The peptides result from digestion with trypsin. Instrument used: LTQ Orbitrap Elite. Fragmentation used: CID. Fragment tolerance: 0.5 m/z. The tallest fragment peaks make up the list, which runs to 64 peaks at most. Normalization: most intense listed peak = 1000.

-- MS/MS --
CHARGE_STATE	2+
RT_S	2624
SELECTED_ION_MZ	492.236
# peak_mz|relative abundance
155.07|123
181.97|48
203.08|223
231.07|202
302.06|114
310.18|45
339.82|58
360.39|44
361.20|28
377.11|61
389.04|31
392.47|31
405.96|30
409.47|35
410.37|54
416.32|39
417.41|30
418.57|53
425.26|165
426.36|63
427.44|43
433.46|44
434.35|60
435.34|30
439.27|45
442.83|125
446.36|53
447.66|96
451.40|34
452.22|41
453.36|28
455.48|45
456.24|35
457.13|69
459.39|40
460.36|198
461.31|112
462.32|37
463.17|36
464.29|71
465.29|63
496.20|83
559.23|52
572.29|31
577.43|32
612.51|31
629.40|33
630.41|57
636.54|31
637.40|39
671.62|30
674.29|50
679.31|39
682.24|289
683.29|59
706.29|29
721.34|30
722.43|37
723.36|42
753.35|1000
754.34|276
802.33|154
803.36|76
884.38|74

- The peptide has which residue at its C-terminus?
  The residue is tyrosine (Y).

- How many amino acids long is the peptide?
  It has 8 residues.

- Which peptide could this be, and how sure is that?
  VMAWADKY [high]

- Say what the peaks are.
  753.35	y6
682.24	y5
754.34	y6 isotope
203.08	a2
231.07	b2
425.26	y3
802.33	b7
442.83	y7++
302.06	b3
496.20	y4
803.36	b7 isotope
884.38	y7
426.36	y3 isotope
683.29	y5 isotope
559.23	b5
674.29	b6
181.97	y1
310.18	y2

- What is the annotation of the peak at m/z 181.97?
  What appears at m/z 181.97 is y1, namely the last residue (Y), charge 1+.

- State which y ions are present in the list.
  y1, y2, y3, y4, y5, y6 and y7.